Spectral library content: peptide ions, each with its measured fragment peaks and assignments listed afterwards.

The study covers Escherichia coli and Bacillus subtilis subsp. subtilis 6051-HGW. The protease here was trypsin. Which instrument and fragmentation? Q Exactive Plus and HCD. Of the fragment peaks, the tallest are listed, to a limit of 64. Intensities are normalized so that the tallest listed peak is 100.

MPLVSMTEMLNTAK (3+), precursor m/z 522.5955
	110.947 = 9
	129.102 = 20 (y1-H2O)
	136.075 = 13
	147.112 = 13 (y1)
	183.149 = 23 (int PL-CO)
	208.236 = 10
	211.144 = 54 (int PL)
	213.087 = 14 (int TE-H2O)
	216.013 = 9
	216.098 = 17 (int NT)
	217.137 = 14
	218.149 = 15 (y2)
	231.097 = 16 (int TE)
	282.053 = 16
	283.050 = 21
	284.047 = 19
	298.123 = 11
	300.062 = 40
	301.059 = 21
	302.059 = 22
	310.212 = 40 (int PLV)
	319.198 = 26 (y3)
	342.185 = 22 (b3)
	371.683 = 20
	411.204 = 12
	418.034 = 25
	433.241 = 88 (y4)
	441.254 = 16 (b4)
	489.056 = 14
	510.273 = 37 (b5-H2O)
	528.287 = 53 (b5)
	546.325 = 92 (y5)
	546.870 = 11
	611.328 = 13
	677.366 = 100 (y6)
	694.665 = 13
	788.405 = 13 (y7-H2O)
	806.407 = 45 (y7)
	889.422 = 15 (b8)
	907.450 = 12 (y8)
	1131.601 = 15
Confidence: 99%

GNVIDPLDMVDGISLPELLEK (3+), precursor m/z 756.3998
	172.071 = 51 (b2)
	173.128 = 7
	183.149 = 6 (int PL-CO)
	185.164 = 2
	199.107 = 4 (int PE-CO)
	211.143 = 5 (int PL)
	226.118 = 9
	227.102 = 11 (int PE)
	240.133 = 6
	243.145 = 10 (a3)
	258.145 = 8 (y2-H2O)
	260.105 = 4
	271.139 = 54 (b3)
	276.154 = 6 (y2)
	326.170 = 24 (int IDP)
	339.202 = 15
	340.186 = 18 (int LPE)
	355.159 = 2
	356.225 = 4 (a4)
	364.712 = 16 (y6++)
	367.195 = 3 (b4-NH3)
	384.223 = 9 (b4)
	386.168 = 2
	389.236 = 8 (y3)
	409.210 = 4
	441.195 = 11 (int DPLD)
	453.272 = 7 (int LPEL)
	457.210 = 9 (int PLDM)
	482.222 = 4 (b5-NH3)
	499.247 = 6 (b5)
	502.322 = 11 (y4)
	517.307 = 12
	522.289 = 4
	556.281 = 9 (int PLDMV)
	572.234 = 9
	582.312 = 10 (int PELLE)
	630.392 = 9
	631.368 = 4 (y5)
	671.304 = 21 (int PLDMVD)
	709.389 = 2 (b7)
	710.411 = 2 (y6-H2O)
	728.417 = 100 (y6)
	784.388 = 5
	786.336 = 4
	813.414 = 4
	824.411 = 4 (b8)
	841.508 = 16 (y7)
	843.356 = 4
	884.973 = 3 (y16++)
	910.437 = 4
	928.535 = 69 (y8)
	955.452 = 7 (b9)
	956.434 = 6
	959.508 = 5
	1025.468 = 4
	1030.550 = 4
	1041.614 = 6 (y9)
	1054.527 = 5 (b10)
	1098.635 = 14 (y10)
	1213.665 = 26 (y11)
	1226.564 = 9 (b12)
	1312.725 = 8 (y12)
	1443.770 = 3 (y13)
	1558.808 = 4 (y14)
Confidence: 99%